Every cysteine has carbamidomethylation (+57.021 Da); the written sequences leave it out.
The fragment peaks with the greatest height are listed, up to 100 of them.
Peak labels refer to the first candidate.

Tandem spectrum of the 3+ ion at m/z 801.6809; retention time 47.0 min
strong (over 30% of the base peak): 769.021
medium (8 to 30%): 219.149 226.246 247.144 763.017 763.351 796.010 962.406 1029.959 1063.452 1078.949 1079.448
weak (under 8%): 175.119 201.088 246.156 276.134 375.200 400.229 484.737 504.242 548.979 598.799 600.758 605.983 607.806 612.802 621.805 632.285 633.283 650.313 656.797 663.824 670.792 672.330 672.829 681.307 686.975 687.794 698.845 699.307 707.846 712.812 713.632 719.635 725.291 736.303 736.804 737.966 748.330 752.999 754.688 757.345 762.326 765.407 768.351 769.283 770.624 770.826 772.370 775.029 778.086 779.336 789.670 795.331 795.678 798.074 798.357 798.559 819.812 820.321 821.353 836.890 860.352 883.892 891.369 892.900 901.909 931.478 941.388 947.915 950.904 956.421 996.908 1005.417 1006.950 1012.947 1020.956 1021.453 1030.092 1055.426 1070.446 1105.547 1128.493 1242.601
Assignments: 175.119 = y1 | 201.088 = internal AE | 219.149 = a2 | 246.156 = y2 | 247.144 = b2 | 276.134 = internal FQ | 375.200 = y3 | 504.242 = y4 | 600.758 = y10²⁺ | 621.805 = b11-H3PO4²⁺ | 633.283 = y5 | 670.792 = b11²⁺ | 672.330 = b12-H3PO4²⁺ | 672.829 = b12-H3PO4²⁺ M+1 | 687.794 = y12²⁺ | 707.846 = b13-H3PO4²⁺ | 712.812 = b12-NH3²⁺ | 719.635 = y18³⁺ | 748.330 = b13-NH3²⁺ | 762.326 = y6 | 765.407 = b6 | 769.021 = parent-H3PO4³⁺ | 770.826 = y14-H3PO4²⁺ | 772.370 = b14-H3PO4²⁺ | 795.678 = parent-H2O³⁺ | 796.010 = parent-NH3³⁺ | 819.812 = y14²⁺ | 821.353 = b14²⁺ | 836.890 = b15-H3PO4²⁺ | 891.369 = y7 | 931.478 = b8-H3PO4 | 941.388 = y16²⁺ | 956.421 = y17-H3PO4²⁺ | 962.406 = y8 | 996.908 = y17-NH3²⁺ | 1005.417 = y17²⁺ | 1029.959 = y18-H3PO4²⁺ | 1063.452 = y9 | 1070.446 = b18-H2O²⁺ | 1078.949 = y18²⁺ | 1079.448 = b18²⁺ | 1105.547 = b10-H3PO4 | 1128.493 = y19²⁺ | 1242.601 = b11-H3PO4
Best hit: FVFQSRPS[Phospho]SSHTAEEEEEAR, good or FVFQSRPSS[Phospho]SHTAEEEEEAR, speculative
These differ only in where the modification sits.
Modifications: phosphorylation on S8 | Formula: C98H148N29O40P | Calculated monoisotopic mass: 2402.0176 Da | Mass error: +1.4 ppm | Intensity explained: 68% | Backbone bonds with an ion: 16 of 19 | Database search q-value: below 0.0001 | Neutral mass: 2402.021 Da

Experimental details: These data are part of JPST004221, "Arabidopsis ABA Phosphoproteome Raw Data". The sample originates from Arabidopsis thaliana. The study tracks how the Arabidopsis phosphoproteome responds to abscisic acid over time in shoots and roots. Two-week-old wild-type Col-0 seedlings were treated with 50 µM ABA for 0, 15, 30 and 90 min, with three independent biological replicates per condition. The sample: strain: Col-0; genotype: wild type; material: root; treatment: abscisic acid (ABA); dose: 50 µM; time: 0 min; extract: phosphopeptide enrichment (HAMMOC). Proteins were digested with trypsin. Mass spectrometer Q Exactive, fragmentation HCD.